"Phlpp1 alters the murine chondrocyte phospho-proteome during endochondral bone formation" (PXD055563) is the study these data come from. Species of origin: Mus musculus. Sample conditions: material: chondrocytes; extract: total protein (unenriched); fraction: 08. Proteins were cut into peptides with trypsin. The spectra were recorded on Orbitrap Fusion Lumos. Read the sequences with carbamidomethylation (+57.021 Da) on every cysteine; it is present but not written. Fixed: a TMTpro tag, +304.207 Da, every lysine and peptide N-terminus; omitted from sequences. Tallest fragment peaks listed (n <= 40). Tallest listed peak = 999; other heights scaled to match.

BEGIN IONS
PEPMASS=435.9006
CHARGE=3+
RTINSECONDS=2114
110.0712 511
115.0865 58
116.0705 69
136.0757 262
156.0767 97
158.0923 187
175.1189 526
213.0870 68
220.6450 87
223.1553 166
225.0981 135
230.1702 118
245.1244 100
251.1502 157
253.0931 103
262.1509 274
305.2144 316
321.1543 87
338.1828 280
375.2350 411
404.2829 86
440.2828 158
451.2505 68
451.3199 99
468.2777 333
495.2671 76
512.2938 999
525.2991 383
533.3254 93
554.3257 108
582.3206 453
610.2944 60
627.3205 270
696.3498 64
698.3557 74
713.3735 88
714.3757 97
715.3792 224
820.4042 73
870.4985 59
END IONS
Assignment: YGGPN(+0.98)HISR
Certainty: 0.99
Theoretical neutral mass: 1304.6798 Da
Precursor error: +0.1 ppm
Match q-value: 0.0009
Protein: Filamin-B (Flnb, Q80X90)
Residues: 2456-2464
Protein's organism: Mus musculus
Observed mass: 1304.680 Da
Order not shown by the fragments: none
Peak assignments:
175.1189: y1
262.1509: y2
375.2350: y3
512.2938: y4
627.3205: y5
468.2777: b1
525.2991: b2
582.3206: b3
158.0923: y1-17
245.1244: y2-17
495.2671: y4-17
610.2944: y5-17
820.4042: y8-18
440.2828: a1
554.3257: a3
213.0870: int. PN(+0.98)
223.1553: int. HI-28
225.0981: int. N(+0.98)H-28
251.1502: int. HI
253.0931: int. N(+0.98)H
338.1828: int. HIS
110.0712: imm. H
136.0757: imm. Y
305.2144: cleaved tag